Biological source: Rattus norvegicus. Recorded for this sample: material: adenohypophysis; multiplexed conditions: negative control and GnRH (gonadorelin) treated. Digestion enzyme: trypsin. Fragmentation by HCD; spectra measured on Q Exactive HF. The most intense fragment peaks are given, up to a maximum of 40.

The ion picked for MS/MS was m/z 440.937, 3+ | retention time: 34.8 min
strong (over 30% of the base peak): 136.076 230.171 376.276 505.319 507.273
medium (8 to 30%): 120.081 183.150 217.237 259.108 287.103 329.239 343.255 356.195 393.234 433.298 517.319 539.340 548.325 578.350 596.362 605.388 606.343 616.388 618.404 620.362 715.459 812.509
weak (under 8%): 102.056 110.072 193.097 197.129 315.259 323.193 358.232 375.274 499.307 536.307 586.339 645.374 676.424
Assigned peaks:
  376.276 y1 +K[TMT6plex]
  505.319 y2 +E
  618.404 y3 +L
  715.459 y4 +P
  358.232 y4(2+)
  393.234 b1 +[TMT6plex]-Y
  507.273 b2 +N
  606.343 b3 +V
  578.350 a3
  197.129 int. VP
  102.056 imm E
  136.076 imm Y
  230.171 whole tag
Interpretation: [TMT6plex]-YNVPLEK[TMT6plex]
P(correct): 0.99
Molecular formula: C56[13C]8H103N11[15N]2O16
Theoretical neutral mass: 1319.7855 Da
Matched intensity: 54%
Order taken from the database: none